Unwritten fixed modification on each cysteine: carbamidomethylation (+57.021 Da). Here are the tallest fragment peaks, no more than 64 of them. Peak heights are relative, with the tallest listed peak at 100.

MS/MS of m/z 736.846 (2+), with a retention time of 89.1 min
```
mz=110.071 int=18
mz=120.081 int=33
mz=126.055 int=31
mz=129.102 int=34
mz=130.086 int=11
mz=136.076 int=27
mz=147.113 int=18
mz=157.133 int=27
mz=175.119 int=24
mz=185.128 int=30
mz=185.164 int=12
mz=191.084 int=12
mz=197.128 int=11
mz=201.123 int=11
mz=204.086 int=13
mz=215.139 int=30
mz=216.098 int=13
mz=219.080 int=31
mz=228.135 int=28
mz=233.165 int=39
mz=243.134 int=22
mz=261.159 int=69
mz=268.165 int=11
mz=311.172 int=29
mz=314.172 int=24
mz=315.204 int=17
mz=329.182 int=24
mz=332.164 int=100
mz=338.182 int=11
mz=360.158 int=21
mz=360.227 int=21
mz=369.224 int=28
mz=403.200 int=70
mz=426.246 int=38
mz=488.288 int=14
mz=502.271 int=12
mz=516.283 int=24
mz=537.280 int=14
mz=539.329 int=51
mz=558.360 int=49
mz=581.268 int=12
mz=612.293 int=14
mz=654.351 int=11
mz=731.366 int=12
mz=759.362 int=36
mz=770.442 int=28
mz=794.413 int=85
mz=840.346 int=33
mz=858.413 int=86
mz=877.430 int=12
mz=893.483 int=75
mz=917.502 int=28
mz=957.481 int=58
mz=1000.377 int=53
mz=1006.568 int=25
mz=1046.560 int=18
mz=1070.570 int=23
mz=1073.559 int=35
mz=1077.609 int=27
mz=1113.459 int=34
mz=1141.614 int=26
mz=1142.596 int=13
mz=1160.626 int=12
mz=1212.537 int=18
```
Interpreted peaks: [(120.081, "immonium F"), (136.076, "immonium Y"), (175.119, "y1"), (233.165, "a2"), (261.159, "b2"), (338.182, "y2"), (360.227, "b3"), (581.268, "y4"), (840.346, "y7"), (1000.377, "y8"), (1113.459, "y9"), (1212.537, "y10")]
Possible peptides: {"LFVICGSDNEYR": "99%"}
Calculated mass: 1471.6766 Da; Share of listed intensity explained: 20%; Backbone bonds with an ion: 7 of 11; Order taken from the database: L1-F2, G6-D8, N9-E10

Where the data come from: Derived from Dreissena rostriformis bugensis. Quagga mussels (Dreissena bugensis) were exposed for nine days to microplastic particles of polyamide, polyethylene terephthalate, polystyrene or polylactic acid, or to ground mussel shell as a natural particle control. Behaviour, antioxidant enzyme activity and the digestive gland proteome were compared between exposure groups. Experimental condition: material: digestive gland. The enzyme used for digestion was trypsin. Instrument used: Q Exactive HF-X.